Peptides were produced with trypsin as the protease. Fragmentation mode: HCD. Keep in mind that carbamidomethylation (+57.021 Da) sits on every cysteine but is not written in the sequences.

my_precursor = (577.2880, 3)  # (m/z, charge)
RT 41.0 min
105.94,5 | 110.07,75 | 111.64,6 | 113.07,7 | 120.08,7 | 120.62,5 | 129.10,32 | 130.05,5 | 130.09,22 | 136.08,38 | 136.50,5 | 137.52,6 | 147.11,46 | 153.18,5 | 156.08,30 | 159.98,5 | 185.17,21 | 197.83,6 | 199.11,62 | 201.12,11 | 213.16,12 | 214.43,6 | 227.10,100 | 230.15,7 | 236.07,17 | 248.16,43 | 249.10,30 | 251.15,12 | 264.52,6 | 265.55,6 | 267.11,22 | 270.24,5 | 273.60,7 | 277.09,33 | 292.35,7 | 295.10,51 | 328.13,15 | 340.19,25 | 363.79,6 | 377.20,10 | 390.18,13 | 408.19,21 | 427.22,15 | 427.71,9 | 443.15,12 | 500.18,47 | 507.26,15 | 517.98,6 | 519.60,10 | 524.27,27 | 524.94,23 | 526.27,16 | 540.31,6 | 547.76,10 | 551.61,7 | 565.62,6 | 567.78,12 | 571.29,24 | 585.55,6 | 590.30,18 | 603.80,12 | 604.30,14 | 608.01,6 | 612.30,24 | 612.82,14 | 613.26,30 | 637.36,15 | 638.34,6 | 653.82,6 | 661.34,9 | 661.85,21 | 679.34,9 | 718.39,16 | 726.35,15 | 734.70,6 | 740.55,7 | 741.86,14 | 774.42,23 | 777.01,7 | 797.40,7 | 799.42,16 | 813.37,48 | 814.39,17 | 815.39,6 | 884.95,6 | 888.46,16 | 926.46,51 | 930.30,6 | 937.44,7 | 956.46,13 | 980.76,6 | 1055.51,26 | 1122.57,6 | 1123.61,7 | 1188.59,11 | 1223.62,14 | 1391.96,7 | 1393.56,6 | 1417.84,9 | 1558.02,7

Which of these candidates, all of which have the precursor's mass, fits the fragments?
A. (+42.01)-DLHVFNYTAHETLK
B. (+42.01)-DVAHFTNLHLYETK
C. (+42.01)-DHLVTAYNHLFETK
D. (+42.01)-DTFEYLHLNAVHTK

Candidate C.

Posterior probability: 0.99
Interpreted peaks:
* 110.07 = imm. H
* 120.08 = imm. F
* 129.10 = y(1)-H2O
* 130.05 = a(1)
* 130.09 = y(1)-NH3
* 136.08 = imm. Y
* 147.11 = y(1)
* 185.17 = int. LV-CO
* 201.12 = int. VT
* 213.16 = int. LV
* 230.15 = y(2)-H2O
* 248.16 = y(2)
* 251.15 = int. HL
* 267.11 = a(2)
* 277.09 = b(2)-H2O
* 295.10 = b(2)
* 377.20 = y(3)
* 390.18 = b(3)-H2O
* 408.19 = b(3)
* 507.26 = b(4)
* 524.27 = y(4)
* 524.94 = y(13)^3
* 526.27 = y(8)^2
* 571.29 = prec-H2O^3
* 590.30 = b(5)-H2O
* 603.80 = b(10)^2
* 604.30 = b(10)^2 13C
* 612.30 = y(10)^2
* 637.36 = y(5)
* 661.34 = b(6)-H2O
* 661.85 = y(11)^2
* 679.34 = b(6)
* 718.39 = y(12)^2
* 741.86 = b(12)^2
* 774.42 = y(6)
* 888.46 = y(7)
* 956.46 = b(8)
* 1122.57 = y(9)
* 1188.59 = b(10)-H2O
* 1223.62 = y(10)
Probably mixed in: PELSLLGDGDH (2+, m/z 576.78): y(1) 156.08, b(2) 227.10, y(3) 328.13, b(3) 340.19, b(4) 427.22, y(4) 443.15, y(5) 500.18, b(5) 540.31, y(6) 613.26, y(7) 726.35, y(8) 813.37, y(9) 926.46, y(10) 1055.51